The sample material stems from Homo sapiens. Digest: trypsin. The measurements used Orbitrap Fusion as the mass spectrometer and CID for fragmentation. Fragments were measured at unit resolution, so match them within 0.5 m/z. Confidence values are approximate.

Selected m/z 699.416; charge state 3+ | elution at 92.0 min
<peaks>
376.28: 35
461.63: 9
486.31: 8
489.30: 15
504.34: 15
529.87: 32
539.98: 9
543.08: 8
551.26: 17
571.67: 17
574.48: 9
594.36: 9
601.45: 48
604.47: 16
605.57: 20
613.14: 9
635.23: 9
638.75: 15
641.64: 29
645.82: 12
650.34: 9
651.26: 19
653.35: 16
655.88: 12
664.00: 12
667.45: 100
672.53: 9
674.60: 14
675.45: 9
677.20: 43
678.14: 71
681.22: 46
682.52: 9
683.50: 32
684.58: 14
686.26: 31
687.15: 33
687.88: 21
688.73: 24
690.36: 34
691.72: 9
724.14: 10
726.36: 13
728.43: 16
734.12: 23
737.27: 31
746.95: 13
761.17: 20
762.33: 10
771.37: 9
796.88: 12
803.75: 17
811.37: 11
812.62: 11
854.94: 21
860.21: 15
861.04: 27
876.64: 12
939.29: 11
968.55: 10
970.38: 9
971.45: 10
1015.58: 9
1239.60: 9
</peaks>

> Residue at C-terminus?
K (lysine).

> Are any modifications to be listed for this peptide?
Yes, specifically a TMT 6/10/11-plex tag on the N-terminus, acetylation on K11 and a TMT 6/10/11-plex tag on K14.

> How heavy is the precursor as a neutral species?
With 1.00728 as the proton mass, (m/z − 1.00728) × 3 = 2095.226 Da.

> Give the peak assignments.
y1 376.28
y2 504.34
y4 811.37
y9^2 686.26
b5 726.36
b8^2 529.87
b11^2 728.43
b12^2 796.88
b13^2 861.04

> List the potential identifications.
{"[+229.1629]-GVVQLFNAVQK[+42.0106]HQK[+229.1629]": "near certain, 99%"}

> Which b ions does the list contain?
b5, b8, b11, b12 and b13.

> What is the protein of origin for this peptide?
RRP15-like protein (RRP15, Q9Y3B9), residues 169 to 182.

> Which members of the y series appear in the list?
y1, y2, y4 and y9.